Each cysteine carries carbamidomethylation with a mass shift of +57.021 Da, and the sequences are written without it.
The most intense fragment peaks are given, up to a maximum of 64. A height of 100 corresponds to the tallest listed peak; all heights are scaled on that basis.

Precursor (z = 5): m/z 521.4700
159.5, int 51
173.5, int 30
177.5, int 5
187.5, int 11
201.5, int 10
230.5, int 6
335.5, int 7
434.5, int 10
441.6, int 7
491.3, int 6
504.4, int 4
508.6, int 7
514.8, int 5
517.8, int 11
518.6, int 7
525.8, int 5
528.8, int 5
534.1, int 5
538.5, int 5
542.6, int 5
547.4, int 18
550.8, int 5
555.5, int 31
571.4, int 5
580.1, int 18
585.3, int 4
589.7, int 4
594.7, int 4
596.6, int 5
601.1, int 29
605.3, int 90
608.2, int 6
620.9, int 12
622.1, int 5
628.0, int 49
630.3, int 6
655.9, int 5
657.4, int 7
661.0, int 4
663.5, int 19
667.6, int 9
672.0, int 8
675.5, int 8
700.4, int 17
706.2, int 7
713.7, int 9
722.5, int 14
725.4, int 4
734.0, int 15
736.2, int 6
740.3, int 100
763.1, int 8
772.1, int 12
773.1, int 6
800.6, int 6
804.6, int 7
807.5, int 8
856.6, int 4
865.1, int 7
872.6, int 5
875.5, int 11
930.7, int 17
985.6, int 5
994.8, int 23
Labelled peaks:
* 434.5 = y4
* 547.4 = y5
* 675.5 = y6
* 804.6 = y7
* 667.6 = y12++
* 736.2 = y13++
* 930.7 = y16++
* 620.9 = y16+++
* 994.8 = y17++
* 663.5 = y17+++
* 700.4 = b12++
* 875.5 = y8 or b8
Top hit: SVTVTQKMEEHEETVAEKLVSTK
Confidence: 99%
Not ruled out: none
PTMs: none | Theoretical neutral mass: 2602.3160 Da | Error: -0.9 ppm | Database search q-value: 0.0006 | Protein: Neurofilament medium polypeptide (NEFM, A0A6J0SBA8) | Residues: 897-919

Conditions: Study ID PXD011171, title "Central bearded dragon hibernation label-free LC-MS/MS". The sample analysed here came from Pogona vitticeps. Cleavage enzyme: trypsin. Instrument | Orbitrap Fusion Lumos. Fragment masses are of low resolution, good to about 0.5 m/z.